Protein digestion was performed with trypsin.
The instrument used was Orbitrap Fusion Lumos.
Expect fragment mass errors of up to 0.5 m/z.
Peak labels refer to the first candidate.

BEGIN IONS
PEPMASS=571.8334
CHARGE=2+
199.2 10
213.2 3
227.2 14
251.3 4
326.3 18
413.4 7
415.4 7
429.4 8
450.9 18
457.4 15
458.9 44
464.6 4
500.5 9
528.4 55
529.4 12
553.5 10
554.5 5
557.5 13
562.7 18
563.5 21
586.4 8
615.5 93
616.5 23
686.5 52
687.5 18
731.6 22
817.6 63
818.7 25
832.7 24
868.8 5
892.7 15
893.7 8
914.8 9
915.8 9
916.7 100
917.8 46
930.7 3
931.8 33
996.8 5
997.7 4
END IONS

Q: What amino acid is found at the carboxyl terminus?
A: Residue: lysine (K).

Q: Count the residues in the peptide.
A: 11 residues long.

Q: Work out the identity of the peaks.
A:
199.2: a2
227.2: b2
326.3: b3
413.4: y4-H2O
429.4: a4
457.4: b4
458.9: y9 2+
500.5: y5-H2O or a5
528.4: b5
529.4: b5 isotope
615.5: y6
616.5: y6 isotope
686.5: y7
687.5: y7 isotope
817.6: y8
818.7: y8 isotope
868.8: b9
916.7: y9
917.8: y9 isotope
996.8: b10
997.7: b10 isotope

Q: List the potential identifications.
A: LIVMAPSGVQK, probability 99%